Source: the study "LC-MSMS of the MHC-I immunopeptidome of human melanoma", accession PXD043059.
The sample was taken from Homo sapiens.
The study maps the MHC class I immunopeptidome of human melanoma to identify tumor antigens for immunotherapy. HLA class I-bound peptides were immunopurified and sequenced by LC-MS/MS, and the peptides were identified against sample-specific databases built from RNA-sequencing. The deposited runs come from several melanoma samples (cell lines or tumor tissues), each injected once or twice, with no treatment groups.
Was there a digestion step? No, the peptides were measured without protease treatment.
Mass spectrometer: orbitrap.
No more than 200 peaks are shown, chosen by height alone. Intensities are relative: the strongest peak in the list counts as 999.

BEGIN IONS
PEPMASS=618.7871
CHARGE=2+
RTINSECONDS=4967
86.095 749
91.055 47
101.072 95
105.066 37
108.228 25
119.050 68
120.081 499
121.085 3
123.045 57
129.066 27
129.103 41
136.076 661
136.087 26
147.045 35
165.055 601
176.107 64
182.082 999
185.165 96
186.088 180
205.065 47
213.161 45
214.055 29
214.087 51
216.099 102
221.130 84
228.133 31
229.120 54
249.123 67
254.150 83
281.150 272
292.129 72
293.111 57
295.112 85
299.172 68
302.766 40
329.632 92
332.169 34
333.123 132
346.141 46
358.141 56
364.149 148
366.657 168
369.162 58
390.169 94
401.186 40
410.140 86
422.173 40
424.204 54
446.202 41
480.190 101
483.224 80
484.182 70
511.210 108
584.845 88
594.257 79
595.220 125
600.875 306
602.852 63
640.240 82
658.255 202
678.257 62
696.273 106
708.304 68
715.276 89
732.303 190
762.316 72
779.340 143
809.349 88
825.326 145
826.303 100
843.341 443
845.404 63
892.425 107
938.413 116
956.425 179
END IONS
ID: FTDFM[+15.9949]GQIVY
Match probability: 99%
Alternatives: nothing close
Modified residues: oxidation on M5
Formula: C58H81N11O17S
Error: +5.2 ppm
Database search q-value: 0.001
Species: Homo sapiens
Fragment assignments:
L/I immonium: 86.095
Q immonium: 101.072
F immonium: 120.081
F immonium+i: 121.085
Y immonium: 136.076
y1: 182.082
int(IV-CO): 185.165
int(GQ): 186.088
int(M[+15.9949]G): 205.065
int(IV): 213.161
a2: 221.130
b2: 249.123
y2: 281.150
int(FM[+15.9949]): 295.112
int(GQI): 299.172
int(M[+15.9949]GQ): 333.123
b3-H2O: 346.141
b3: 364.149
int(DFM[+15.9949]): 410.140
int(FM[+15.9949]GQ): 480.190
b5-CH4SO: 594.257
b5-H2O: 640.240
b5: 658.255
b6: 715.276
b7-CH4SO: 779.340
b7-H2O: 825.326
b7-NH3: 826.303
b7: 843.341
b8-CH4SO: 892.425
b8-H2O: 938.413
b8: 956.425